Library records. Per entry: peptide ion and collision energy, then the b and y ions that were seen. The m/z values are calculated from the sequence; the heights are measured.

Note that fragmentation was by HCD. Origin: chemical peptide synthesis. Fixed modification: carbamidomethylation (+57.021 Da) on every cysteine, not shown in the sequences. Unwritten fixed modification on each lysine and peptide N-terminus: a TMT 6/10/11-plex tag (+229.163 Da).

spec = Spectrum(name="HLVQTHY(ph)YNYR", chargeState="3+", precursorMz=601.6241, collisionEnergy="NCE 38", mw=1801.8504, x=[175.119, 184.118, 240.660, 290.194, 338.182, 354.224, 367.229, 404.748, 452.225, 473.277, 480.313, 498.192, 548.716, 579.382, 594.792, 612.745, 615.289, 676.323, 707.440, 718.822, 733.345, 808.488, 814.877, 858.318, 995.377, 1096.425, 1224.483, 1323.552, 1436.636], i=[330, 40, 120, 90, 150, 240, 929, 50, 140, 140, 999, 569, 150, 769, 150, 10, 500, 30, 340, 30, 80, 190, 30, 579, 240, 170, 10, 30, 20], ann=["y1", "b1 2+", "b2 2+", "b3 2+", "y2", "b4 2+", "b1", "b5 2+", "y3", "b6 2+", "b2", "y6 2+", "y7 2+", "b3", "b7 2+", "y8 2+", "y4", "b8 2+", "b4", "y10 2+", "b9 2+", "b5", "b10 2+", "y5", "y6", "y7", "y8", "y9", "y10"])

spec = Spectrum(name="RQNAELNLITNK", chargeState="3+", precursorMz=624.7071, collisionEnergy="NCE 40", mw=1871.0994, x=[257.669, 314.690, 350.209, 376.276, 386.271, 414.730, 471.272, 490.319, 528.293, 584.835, 591.366, 628.373, 641.377, 699.410, 704.450, 817.534, 828.453, 931.577, 941.537, 1055.579, 1168.664], i=[10, 50, 40, 230, 40, 490, 210, 260, 999, 140, 679, 20, 20, 20, 220, 50, 160, 30, 60, 230, 40], ann=["b2 2+", "b3 2+", "b4 2+", "y1", "b1", "b5 2+", "b6 2+", "y2", "b7 2+", "b8 2+", "y3", "b3", "b9 2+", "b4", "y4", "y5", "b5", "y6", "b6", "b7", "b8"])

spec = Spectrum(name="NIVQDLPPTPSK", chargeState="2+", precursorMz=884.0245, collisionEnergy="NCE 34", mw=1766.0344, x=[344.213, 376.276, 428.260, 457.297, 463.308, 556.366, 560.361, 661.408, 684.424, 758.461, 799.451, 855.514, 912.535, 968.598, 1009.588, 1083.625, 1207.688, 1211.683, 1310.752], i=[440, 180, 40, 420, 40, 280, 619, 90, 130, 230, 999, 789, 250, 90, 30, 30, 10, 20, 20], ann=["b1", "y1", "y6 2+", "b2", "y2", "b3", "y3", "y4", "b4", "y5", "b5", "y6", "b6", "y7", "b7", "y8", "b9", "y9", "y10"])

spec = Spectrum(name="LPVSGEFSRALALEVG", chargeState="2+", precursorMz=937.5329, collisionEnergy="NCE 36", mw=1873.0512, x=[175.108, 343.254, 440.307, 539.375, 601.840, 626.407, 637.359, 683.429, 693.901, 729.419, 785.961, 812.472, 828.494, 850.483, 900.017, 915.526, 959.540, 1046.572, 1062.594, 1191.637, 1248.658, 1335.690, 1434.759, 1531.812], i=[30, 999, 40, 60, 40, 30, 10, 10, 20, 40, 40, 60, 10, 120, 30, 20, 20, 10, 50, 10, 40, 60, 20, 340], ann=["y2", "b1", "b2", "b3", "b9 2+", "b4", "b10 2+", "b5", "b11 2+", "b12 2+", "b13 2+", "b6", "y8", "b14 2+", "b15 2+", "y9", "b7", "b8", "y10", "y11", "y12", "y13", "y14", "y15"])

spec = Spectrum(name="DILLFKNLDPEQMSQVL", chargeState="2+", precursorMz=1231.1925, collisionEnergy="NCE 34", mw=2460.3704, x=[231.170, 345.197, 458.281, 571.365, 684.449, 708.455, 765.968, 814.495, 831.518, 879.016, 931.455, 943.045, 1008.566, 1052.082, 1116.111, 1165.645, 1188.776, 1302.819, 1415.903, 1530.930], i=[10, 120, 90, 130, 110, 50, 999, 10, 50, 90, 30, 180, 90, 80, 140, 40, 40, 30, 30, 170], ann=["y2", "b1", "b2", "b3", "b4", "b8 2+", "b9 2+", "b10 2+", "b5", "b11 2+", "y8", "b12 2+", "b13 2+", "b14 2+", "b15 2+", "b16 2+", "b6", "b7", "b8", "b9"])

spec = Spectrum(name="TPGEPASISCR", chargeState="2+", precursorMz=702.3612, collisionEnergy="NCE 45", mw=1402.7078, x=[175.119, 331.218, 335.150, 395.697, 422.182, 485.292, 535.266, 537.256, 614.335, 622.298, 693.335, 711.387, 782.425, 790.388, 869.457, 919.430, 976.452, 1073.504], i=[609, 999, 160, 10, 190, 110, 80, 20, 470, 90, 70, 20, 60, 569, 60, 20, 70, 300], ann=["y1", "b1", "y2", "y7 2+", "y3", "b3", "y4", "y10 2+", "b4", "y5", "y6", "b5", "b6", "y7", "b7", "y8", "y9", "y10"])

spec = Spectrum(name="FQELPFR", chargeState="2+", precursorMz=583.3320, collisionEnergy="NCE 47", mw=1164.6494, x=[175.119, 322.187, 377.239, 419.240, 505.297, 532.324, 634.340, 661.367, 747.424, 789.425], i=[799, 50, 480, 340, 649, 310, 999, 50, 150, 60], ann=["y1", "y2", "b1", "y3", "b2", "y4", "b3", "y5", "b4", "y6"])

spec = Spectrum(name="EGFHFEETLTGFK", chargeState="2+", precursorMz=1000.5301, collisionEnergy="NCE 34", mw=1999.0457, x=[359.213, 376.276, 416.234, 523.344, 563.303, 580.366, 681.413, 700.362, 719.382, 794.497, 847.430, 895.545, 976.473, 1024.588, 1105.515, 1153.630, 1206.563, 1300.699, 1319.647, 1420.695, 1437.758, 1477.716, 1624.785, 1641.847], i=[509, 999, 420, 300, 889, 869, 779, 979, 120, 410, 500, 549, 529, 509, 390, 599, 110, 699, 210, 130, 450, 120, 160, 130], ann=["b1", "y1", "b2", "y2", "b3", "y3", "y4", "b4", "y10 2+", "y5", "b5", "y6", "b6", "y7", "b7", "y8", "b8", "y9", "b9", "b10", "y10", "b11", "b12", "y12"])

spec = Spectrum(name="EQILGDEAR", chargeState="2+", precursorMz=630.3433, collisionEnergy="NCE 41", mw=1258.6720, x=[175.119, 246.156, 359.213, 375.199, 487.271, 490.226, 547.247, 600.355, 660.331, 713.440, 770.461, 773.415, 885.488, 901.474, 1014.531, 1085.568], i=[759, 999, 460, 849, 869, 40, 140, 669, 180, 270, 110, 120, 629, 190, 190, 100], ann=["y1", "y2", "b1", "y3", "b2", "y4", "y5", "b3", "y6", "b4", "b5", "y7", "b6", "y8", "b7", "b8"])

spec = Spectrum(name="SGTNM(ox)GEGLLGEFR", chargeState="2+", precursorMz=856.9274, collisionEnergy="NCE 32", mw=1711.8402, x=[175.119, 317.202, 322.187, 374.224, 451.230, 475.271, 508.251, 589.314, 621.336, 734.420, 736.350, 791.441, 793.371, 920.484, 922.414, 977.505, 979.435, 1092.519, 1124.541, 1205.603, 1238.583, 1262.625, 1339.631, 1391.667, 1396.653, 1538.736], i=[410, 300, 999, 100, 30, 160, 160, 220, 100, 30, 70, 430, 30, 40, 110, 200, 90, 110, 20, 70, 20, 30, 10, 90, 40, 30], ann=["y1", "b1", "y2", "b2", "y3", "b3", "y4", "b4", "y5", "y6", "b5", "y7", "b6", "y8", "b7", "y9", "b8", "b9", "y10", "b10", "y11", "b11", "y12", "b12", "y13", "b13"])